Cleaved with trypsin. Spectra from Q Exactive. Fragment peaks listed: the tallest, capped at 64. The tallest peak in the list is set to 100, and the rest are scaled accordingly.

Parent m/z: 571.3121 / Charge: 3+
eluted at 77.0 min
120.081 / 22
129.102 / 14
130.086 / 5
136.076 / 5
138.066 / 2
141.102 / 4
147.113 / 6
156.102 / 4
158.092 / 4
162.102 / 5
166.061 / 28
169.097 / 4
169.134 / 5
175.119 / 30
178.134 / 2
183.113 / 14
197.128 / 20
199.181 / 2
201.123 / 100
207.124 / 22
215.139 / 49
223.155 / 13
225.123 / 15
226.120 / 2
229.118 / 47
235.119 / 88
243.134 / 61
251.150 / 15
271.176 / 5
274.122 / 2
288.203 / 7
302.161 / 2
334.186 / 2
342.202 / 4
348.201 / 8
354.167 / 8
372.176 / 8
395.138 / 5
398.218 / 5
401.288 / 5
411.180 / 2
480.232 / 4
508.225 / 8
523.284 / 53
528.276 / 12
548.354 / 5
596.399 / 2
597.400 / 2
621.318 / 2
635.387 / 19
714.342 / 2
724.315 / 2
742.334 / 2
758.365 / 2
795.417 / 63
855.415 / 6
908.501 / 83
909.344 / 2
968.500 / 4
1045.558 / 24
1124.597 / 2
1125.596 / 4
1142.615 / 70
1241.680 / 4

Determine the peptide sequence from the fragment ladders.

The precursor appears at m/z 571.3121 with charge 3+; its neutral mass is 1710.914 Da.

y ladder from the C-terminus, baseline water + proton = 19.018:
y1 175.119: +156.101 = R
y2 288.203: +113.084 = L/I
y3 401.288: +113.085 = L/I
y4 548.354: +147.066 = F
y5 635.387: +87.033 = S
y6 795.417: +160.030 = C(+57.02)
y7 908.501: +113.084 = L/I
y8 1045.558: +137.057 = H
y9 1142.615: +97.057 = P
y10 1241.680: +99.065 = V
From the final y ion to the whole peptide (MH+): 470.24 = a gap (residues unknown)

b series | from N-terminus | start H+ (1.007):
b2 229.118: +228.111 = tentatively D + L/I, or E + V, or M + P, order unknown
b3 342.202: +113.084 = L/I

From b 342.202, y 1241.680 and the neutral mass: 129.05 = E

Result: (228.111 Da)LEVPHLC(+57.02)SFLLR, incomplete where a mass is shown. Any L could be I.

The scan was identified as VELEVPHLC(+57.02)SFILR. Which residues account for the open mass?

228.111 = VE (calculated 228.111)
Whole peptide: calculated 1710.913 Da, measured 1710.914.

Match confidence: near certain, 99%
Peaks accounted for: 175.12 (y1) | 288.20 (y2) | 401.29 (y3) | 548.35 (y4) | 635.39 (y5) | 795.42 (y6) | 908.50 (y7) | 1045.56 (y8) | 523.28 (y8²⁺) | 1142.62 (y9) | 1241.68 (y10) | 229.12 (b2) | 342.20 (b3) | 158.09 (y1-NH3) | 271.18 (y2-NH3) | 1124.60 (y9-H2O) | 1125.60 (y9-NH3) | 201.12 (a2) | 169.13 (internal-VP-CO) | 197.13 (internal-VP) | 207.12 (internal-PH-CO) | 215.14 (internal-EL-CO) | 223.16 (internal-HL-CO) | 225.12 (internal-EL-H2O) | 235.12 (internal-PH) | 243.13 (internal-EL) | 251.15 (internal-HL) | 274.12 (internal-LC(+57.02)) | 334.19 (internal-VPH) | 348.20 (internal-PHL) | 354.17 (internal-ELE-H2O) | 372.18 (internal-ELE) | 395.14 (internal-C(+57.02)SF) | 411.18 (internal-HLC(+57.02)) | 508.23 (internal-LC(+57.02)SF) | 742.33 (internal-PHLC(+57.02)SF) | 120.08 (immonium F)